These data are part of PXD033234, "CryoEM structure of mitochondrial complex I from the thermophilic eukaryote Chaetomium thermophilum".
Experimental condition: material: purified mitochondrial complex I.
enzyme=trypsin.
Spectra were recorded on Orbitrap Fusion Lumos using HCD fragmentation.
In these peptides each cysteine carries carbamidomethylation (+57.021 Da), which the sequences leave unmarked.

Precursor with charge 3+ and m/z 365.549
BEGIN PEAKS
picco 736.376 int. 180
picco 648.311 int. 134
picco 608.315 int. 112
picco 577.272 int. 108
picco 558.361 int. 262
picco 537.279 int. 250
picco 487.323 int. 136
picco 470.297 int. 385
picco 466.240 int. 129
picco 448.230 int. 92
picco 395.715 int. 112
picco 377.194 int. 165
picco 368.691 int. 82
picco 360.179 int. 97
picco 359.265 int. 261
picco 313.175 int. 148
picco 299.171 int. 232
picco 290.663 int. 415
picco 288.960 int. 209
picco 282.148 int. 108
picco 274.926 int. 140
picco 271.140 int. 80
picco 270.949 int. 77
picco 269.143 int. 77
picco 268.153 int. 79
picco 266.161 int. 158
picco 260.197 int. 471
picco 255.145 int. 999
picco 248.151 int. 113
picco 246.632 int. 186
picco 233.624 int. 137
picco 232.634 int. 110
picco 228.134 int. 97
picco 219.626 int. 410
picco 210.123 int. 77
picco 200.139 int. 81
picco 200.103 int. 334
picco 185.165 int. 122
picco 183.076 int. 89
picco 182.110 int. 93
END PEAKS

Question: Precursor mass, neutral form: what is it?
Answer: 1093.625 Da. Working: subtract the proton mass 1.00728 from the m/z, then multiply by 3.

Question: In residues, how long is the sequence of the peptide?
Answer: The peptide has 10 residues.

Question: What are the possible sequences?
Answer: HKEAAAQVLK
Match confidence: near certain, 99%

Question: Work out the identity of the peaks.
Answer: [(260.197, "y2"), (470.297, "y4-NH3"), (200.103, "internal AQ"), (558.361, "y5"), (359.265, "y3"), (537.279, "b5"), (299.171, "internal AQV"), (736.376, "b7"), (377.194, "b3-H2O"), (266.161, "b2"), (233.624, "b4(2+)"), (487.323, "y4"), (466.240, "b4"), (248.151, "b2-H2O"), (608.315, "b6"), (228.134, "internal QV"), (360.179, "b7-NH3(2+)"), (448.230, "b4-H2O"), (368.691, "b7(2+)"), (200.139, "internal QV-CO"), (271.140, "internal AAQ"), (269.143, "b5(2+)")]